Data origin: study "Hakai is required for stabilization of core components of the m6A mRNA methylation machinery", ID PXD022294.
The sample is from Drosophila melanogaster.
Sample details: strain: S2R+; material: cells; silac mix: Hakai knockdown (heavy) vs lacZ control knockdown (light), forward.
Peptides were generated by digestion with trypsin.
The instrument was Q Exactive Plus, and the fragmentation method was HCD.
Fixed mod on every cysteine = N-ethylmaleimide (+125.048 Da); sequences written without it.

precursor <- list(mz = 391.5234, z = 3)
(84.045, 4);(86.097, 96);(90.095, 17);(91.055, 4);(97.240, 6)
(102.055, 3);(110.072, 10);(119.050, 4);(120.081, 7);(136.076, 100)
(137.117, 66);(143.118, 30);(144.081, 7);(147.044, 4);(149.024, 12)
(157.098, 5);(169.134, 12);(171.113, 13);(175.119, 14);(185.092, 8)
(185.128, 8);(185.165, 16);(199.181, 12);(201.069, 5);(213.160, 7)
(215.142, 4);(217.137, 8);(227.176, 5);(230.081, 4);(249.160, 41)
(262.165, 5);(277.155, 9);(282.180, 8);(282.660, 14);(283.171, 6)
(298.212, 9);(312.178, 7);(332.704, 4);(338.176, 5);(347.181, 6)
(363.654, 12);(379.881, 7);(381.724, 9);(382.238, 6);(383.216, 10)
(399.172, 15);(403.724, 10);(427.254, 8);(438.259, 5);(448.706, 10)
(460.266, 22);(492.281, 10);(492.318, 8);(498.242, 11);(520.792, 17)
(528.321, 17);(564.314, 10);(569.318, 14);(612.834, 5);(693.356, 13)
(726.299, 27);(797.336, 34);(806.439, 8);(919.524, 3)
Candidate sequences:
1. YLVACDAHR (99%)
Modifications: only the fixed ones; Backbone bonds with an ion: 7 of 8; Residues whose order the peaks leave open: Y1-L2
Fragment ions:
136.08  Imm-Y
86.10  Imm-L/I
249.16  a2
797.34  y6
143.12  int(VA-CO)
726.30  y5
185.17  int(LV-CO)
399.17  y6²⁺
175.12  y1
171.11  int(VA)
363.65  y5²⁺
498.24  y4
110.07  Imm-H
448.71  y7²⁺
383.22  y3
277.16  b2
312.18  y2
213.16  int(LV)